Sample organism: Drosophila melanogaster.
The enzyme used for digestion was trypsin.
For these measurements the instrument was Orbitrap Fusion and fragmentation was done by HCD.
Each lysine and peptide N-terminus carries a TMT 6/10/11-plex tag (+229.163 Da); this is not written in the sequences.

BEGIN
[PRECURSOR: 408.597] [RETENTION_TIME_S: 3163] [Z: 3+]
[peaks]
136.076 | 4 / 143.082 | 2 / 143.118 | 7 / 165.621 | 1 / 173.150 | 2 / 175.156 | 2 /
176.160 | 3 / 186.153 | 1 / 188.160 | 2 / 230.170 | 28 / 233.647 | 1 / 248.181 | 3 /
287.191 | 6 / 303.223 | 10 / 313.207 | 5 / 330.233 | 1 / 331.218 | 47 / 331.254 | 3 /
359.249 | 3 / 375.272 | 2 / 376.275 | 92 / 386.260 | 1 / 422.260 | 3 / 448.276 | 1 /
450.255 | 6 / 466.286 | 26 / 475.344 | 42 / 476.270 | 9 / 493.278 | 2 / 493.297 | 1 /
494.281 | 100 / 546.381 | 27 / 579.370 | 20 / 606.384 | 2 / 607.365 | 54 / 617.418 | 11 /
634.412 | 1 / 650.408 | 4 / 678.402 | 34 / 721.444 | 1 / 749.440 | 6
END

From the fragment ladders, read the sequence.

Converting the precursor at m/z 408.597 (3+) to neutral mass gives 1222.769 Da.

The y series goes from the C-terminus, and its starting value is water plus a proton (19.018):
y1 376.275: +357.257 = K(+229.16)
y2 475.344: +99.069 = V
y3 546.381: +71.037 = A
y4 617.418: +71.037 = A
Between the last y ion and the whole peptide (MH+): 606.36 = a stretch that the mass alone does not identify

For the b series, read from the N-terminus and start from a proton (1.007):
b1 331.218: +330.211 = T with the terminal +229.16
b2 494.281: +163.063 = Y
b3 607.365: +113.084 = L/I
b4 678.402: +71.037 = A
b5 749.440: +71.038 = A
What is left from the last b ion to MH+ less water: 456.33 = a gap (could be K(+229.16) + V, in either order)

Peptide matched to the spectrum: TYIAAVK, computed mass 1222.769 Da. Note that the steps do not separate L from I.

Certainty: high
Ion assignments: imm Y = 136.076 | int AA = 143.082 | cleaved tag = 230.170 | a1 = 303.223 | b1 = 331.218 | y1-NH3 = 359.249 | y1 = 376.275 | a2 = 466.286 | y2 = 475.344 | b2-H2O = 476.270 | b2 = 494.281 | y3 = 546.381 | a3 = 579.370 | b3 = 607.365 | y4 = 617.418 | a4 = 650.408 | b4 = 678.402 | a5 = 721.444 | b5 = 749.440